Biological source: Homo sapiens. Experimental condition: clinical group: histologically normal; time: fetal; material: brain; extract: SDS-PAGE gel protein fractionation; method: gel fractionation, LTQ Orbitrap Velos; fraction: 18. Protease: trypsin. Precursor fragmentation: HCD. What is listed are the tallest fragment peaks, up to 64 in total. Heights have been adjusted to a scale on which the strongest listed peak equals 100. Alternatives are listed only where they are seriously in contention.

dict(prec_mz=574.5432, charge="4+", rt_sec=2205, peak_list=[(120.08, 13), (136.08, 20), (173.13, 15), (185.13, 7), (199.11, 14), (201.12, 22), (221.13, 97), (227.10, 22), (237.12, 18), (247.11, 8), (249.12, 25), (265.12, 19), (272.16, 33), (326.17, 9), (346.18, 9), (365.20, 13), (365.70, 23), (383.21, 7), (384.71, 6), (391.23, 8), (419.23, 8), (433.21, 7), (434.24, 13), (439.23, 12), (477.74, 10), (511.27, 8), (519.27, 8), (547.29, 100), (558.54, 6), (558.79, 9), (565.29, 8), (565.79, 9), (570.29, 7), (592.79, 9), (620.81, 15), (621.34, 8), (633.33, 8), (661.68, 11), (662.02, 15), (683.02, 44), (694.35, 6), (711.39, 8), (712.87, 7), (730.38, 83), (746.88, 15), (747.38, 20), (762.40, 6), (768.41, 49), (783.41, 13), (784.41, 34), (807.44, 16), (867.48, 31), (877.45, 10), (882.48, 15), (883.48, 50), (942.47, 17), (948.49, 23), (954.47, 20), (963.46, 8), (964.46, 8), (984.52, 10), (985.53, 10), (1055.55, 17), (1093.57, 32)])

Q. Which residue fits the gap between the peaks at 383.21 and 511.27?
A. The match is glutamine (Q): gap 128.06, residue mass 128.06.

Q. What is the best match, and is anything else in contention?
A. TFTGEHVVALM(ox)PEVGSLQHAR (99%)

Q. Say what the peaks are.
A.
* 383.21 = y3 +HAR
* 511.27 = y4 +Q
* 711.39 = y6 +SL
* 768.41 = y7 +G
* 384.71 = y7^2
* 867.48 = y8 +V
* 434.24 = y8^2
* 1093.57 = y10 +PE
* 547.29 = y10^2
* 365.20 = y10^3
* 620.81 = y11^2 +M(ox)
* 712.87 = y13^2 +AL
* 762.40 = y14^2 +V
* 683.02 = y19^3
* 249.12 = b2 +TF
* 942.47 = b9
* 1055.55 = b10 +L
* 519.27 = b10-H2O^2
* 592.79 = b11-H2O^2
* 221.13 = a2
* 558.54 = precursor-CH4SO^4
* 570.29 = precursor-NH3^4
* 173.13 = int(SL-CO)
* 185.13 = int(AL)
* 199.11 = int(PE-CO)
* 201.12 = int(SL)
* 227.10 = int(PE)
* 326.17 = int(PEV)
* 120.08 = Imm-F
* 558.79 = precursor-CH4SO^4 13C

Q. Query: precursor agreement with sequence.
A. Using the theoretical m/z of 574.5442, one obtains an error of -1.8 ppm.

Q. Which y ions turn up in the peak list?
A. y3, y4, y6, y7, y8, y10, y11, y13, y14 and y19.

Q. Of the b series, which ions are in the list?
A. b2, b9 and b10.